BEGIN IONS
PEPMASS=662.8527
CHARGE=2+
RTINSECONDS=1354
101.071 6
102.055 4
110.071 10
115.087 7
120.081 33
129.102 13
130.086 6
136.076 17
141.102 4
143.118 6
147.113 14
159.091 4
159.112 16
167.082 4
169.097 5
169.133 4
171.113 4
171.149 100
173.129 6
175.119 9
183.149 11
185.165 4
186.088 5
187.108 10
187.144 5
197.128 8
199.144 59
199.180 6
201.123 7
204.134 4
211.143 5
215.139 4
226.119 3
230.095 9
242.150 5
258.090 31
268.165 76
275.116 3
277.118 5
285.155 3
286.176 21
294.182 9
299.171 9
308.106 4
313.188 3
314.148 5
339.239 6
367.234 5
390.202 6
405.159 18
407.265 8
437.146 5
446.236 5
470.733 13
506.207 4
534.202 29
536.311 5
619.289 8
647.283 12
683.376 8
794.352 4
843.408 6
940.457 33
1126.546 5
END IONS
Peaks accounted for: 147.113 = y1, 294.182 = y2, 407.265 = y3, 536.311 = y4, 683.376 = y5, 843.408 = y6, 940.457 = y7, 470.733 = y7^2, 1126.546 = y9, 199.144 = b2, 286.176 = b3, 129.102 = y1-18, 130.086 = y1-17, 268.165 = b3-18, 367.234 = b4-18, 171.149 = a2, 159.112 = internal-VS-28, 169.097 = internal-VS-18, 169.133 = internal-VP-28, 187.108 = internal-VS, 197.128 = internal-VP, 230.095 = internal-PC[+57.0215]-28, 258.090 = internal-PC[+57.0215], 277.118 = internal-FE, 308.106 = internal-C[+57.0215]F, 390.202 = internal-FEL, 405.159 = internal-PC[+57.0215]F, 437.146 = internal-C[+57.0215]FE, 534.202 = internal-PC[+57.0215]FE, 647.283 = internal-PC[+57.0215]FEL, 794.352 = internal-PC[+57.0215]FELF, 102.055 = E immonium, 120.081 = F immonium
Best candidate: VVSVPC[+57.0215]FELFK, probability 0.99
Calculated mass: 1323.6897 Da
Precursor mass error: +0.9 ppm
Matched intensity: 76%
Backbone bonds with an ion: 9 of 10
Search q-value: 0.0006
Measured neutral mass: 1323.691 Da

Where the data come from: The digesting enzyme was trypsin. Note that the data were acquired on Q Exactive with HCD fragmentation.